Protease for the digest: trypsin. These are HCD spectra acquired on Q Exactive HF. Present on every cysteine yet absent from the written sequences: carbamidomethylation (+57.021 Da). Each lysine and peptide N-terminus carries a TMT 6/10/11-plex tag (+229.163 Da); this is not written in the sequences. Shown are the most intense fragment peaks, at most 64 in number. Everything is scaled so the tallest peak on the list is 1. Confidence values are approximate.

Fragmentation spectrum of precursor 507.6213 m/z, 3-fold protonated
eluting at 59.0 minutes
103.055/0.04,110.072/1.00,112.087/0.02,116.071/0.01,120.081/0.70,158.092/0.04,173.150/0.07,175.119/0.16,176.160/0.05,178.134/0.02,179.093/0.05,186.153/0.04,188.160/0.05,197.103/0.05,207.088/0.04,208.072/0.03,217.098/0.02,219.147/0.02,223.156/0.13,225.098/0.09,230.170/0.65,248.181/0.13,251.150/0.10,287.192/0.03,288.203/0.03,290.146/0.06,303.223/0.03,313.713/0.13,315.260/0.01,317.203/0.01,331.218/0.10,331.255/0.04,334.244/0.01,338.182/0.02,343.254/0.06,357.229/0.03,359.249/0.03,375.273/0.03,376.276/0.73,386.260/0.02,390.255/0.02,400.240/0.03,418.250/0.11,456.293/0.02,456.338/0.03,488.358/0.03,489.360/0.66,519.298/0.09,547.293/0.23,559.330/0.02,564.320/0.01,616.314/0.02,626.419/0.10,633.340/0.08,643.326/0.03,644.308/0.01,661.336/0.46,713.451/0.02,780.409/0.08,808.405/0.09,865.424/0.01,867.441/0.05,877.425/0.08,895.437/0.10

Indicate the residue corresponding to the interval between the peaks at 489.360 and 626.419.
Observed difference: 137.059. Matching residue: histidine (H). Residue mass: 137.059.

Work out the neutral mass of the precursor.
1519.842 Da, calculated as (m/z − 1.00728) × 3.

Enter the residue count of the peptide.
Peptide length = 9 residues.

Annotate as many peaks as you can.
376.28 y1 +K
489.36 y2 +L
626.42 y3 +H
313.71 y3^2
713.45 y4 +S
357.23 y4^2
331.22 b1 +T
418.25 b2 +S
547.29 b3 +E
661.34 b4 +N
808.41 b5 +F
895.44 b6 +S
359.25 y1-NH3
400.24 b2-H2O
643.33 b4-H2O
644.31 b4-NH3
877.43 b6-H2O
303.22 a1
390.26 a2
519.30 a3
633.34 a4
780.41 a5
867.44 a6
197.10 int. SH-CO
207.09 int. SH-H2O
223.16 int. HL-CO
225.10 int. SH
251.15 int. HL
338.18 int. SHL
110.07 H immonium
120.08 F immonium
230.17 whole tag

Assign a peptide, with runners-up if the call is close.
1. TSENFSHLK (confidence 99%)

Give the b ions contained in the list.
b1, b2, b3, b4, b5 and b6.

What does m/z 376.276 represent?
m/z 376.276 = y1; the last residue (K), charge 1+.

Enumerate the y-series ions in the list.
y1, y2, y3 and y4.